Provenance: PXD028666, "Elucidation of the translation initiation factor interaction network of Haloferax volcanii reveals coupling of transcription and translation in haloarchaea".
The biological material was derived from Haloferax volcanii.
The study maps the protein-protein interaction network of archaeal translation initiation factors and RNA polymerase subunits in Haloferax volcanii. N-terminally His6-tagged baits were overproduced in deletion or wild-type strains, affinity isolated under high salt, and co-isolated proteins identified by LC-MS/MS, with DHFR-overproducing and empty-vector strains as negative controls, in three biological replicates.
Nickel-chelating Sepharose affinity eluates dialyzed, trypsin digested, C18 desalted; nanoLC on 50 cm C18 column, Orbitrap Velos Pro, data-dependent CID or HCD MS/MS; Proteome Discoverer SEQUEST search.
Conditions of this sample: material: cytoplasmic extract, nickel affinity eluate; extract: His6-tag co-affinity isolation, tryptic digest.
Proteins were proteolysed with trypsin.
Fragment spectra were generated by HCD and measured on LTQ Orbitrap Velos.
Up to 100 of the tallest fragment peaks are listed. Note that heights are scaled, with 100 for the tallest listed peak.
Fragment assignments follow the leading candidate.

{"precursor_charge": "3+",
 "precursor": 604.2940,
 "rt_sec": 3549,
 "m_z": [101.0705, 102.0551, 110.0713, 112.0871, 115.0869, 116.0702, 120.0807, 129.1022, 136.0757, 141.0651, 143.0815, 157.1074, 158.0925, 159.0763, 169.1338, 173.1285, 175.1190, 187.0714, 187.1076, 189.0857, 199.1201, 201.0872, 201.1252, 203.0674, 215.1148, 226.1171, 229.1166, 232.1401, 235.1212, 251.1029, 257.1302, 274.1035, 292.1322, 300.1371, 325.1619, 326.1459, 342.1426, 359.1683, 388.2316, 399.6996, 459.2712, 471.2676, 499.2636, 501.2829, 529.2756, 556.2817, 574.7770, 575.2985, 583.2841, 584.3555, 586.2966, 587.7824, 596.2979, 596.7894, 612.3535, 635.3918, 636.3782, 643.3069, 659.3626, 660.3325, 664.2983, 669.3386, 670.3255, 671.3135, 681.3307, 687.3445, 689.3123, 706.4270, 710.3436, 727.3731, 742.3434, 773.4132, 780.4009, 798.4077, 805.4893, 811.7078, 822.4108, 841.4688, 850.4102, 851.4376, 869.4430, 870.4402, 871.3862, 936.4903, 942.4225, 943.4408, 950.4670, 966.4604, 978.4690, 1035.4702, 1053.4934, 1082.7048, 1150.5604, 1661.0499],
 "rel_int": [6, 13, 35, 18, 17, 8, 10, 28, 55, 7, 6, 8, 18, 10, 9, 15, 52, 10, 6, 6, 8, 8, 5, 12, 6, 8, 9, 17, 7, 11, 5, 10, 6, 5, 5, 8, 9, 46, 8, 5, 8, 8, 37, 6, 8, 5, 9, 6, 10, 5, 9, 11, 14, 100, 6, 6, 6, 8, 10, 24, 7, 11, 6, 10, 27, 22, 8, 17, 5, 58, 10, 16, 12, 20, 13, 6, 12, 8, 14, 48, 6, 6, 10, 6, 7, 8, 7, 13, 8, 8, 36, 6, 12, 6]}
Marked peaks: 175.1190 -> y1 +R, 388.2316 -> y4 +AAA, 459.2712 -> y5 +A, 556.2817 -> y6 +D[-18.0106], 671.3135 -> y7 +D, 742.3434 -> y8 +A, 871.3862 -> y9 +E, 942.4225 -> y10 +A, 499.2636 -> b5, 612.3535 -> b6 +I, 727.3731 -> b7 +D, 798.4077 -> b8 +A, 869.4430 -> b9 +A, 157.1074 -> y1-H2O, 158.0925 -> y1-NH3, 710.3436 -> b7-NH3, 780.4009 -> b8-H2O, 851.4376 -> b9-H2O, 471.2676 -> a5, 584.3555 -> a6, 102.0551 -> E immonium, 112.0871 -> R-NH3 immonium, 870.4402 -> b9 M+1
Putative peptide: RAEAAIDAAAEADD[-18.0106]AAAAR (75%); else RAEAAIDAAAEAD[-18.0106]DAAAAR (10%)